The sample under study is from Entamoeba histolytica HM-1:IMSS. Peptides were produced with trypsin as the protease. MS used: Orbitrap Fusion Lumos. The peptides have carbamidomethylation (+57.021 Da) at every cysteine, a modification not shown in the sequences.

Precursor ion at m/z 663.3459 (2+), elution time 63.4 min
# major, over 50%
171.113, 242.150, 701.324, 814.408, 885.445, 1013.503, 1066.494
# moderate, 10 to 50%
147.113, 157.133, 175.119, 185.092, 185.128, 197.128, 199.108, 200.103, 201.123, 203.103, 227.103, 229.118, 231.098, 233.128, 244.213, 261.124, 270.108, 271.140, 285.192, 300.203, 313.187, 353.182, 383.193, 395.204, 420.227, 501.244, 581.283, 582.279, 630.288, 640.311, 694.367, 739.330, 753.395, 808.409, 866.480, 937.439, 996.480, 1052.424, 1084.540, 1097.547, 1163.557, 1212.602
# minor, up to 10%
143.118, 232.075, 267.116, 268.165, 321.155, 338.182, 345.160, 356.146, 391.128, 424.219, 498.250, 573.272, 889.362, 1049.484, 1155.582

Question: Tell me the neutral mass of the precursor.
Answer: (m/z − 1.00728) × 2 = 1324.677 Da.

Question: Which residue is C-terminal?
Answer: Arginine (R)

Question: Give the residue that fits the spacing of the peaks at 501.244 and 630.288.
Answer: Taking the difference yields 129.044, in agreement with glutamate (E), residue mass 129.043.

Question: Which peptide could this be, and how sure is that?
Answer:
#1 LGAAQALAEYYR (99%)

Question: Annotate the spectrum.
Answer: 143.118 (a2); 157.133 (int AL-CO); 171.113 (b2); 175.119 (y1); 185.128 (int AL); 200.103 (int AQ); 242.150 (b3); 271.140 (int AAQ); 285.192 (a4); 313.187 (b4); 321.155 (y2-NH3); 338.182 (y2); 424.219 (b5-NH3); 498.250 (y8-H2O++); 501.244 (y3); 630.288 (y4); 701.324 (y5); 814.408 (y6); 885.445 (y7); 996.480 (y8-NH3); 1013.503 (y8); 1084.540 (y9); 1155.582 (y10); 1212.602 (y11)
Looks chimeric with: YPEENLWGYR, 2+, precursor 663.81. Ions: 261.124 (b2); 395.204 (y3); 581.283 (y4); 694.367 (y5); 808.409 (y6); 1066.494 (y8)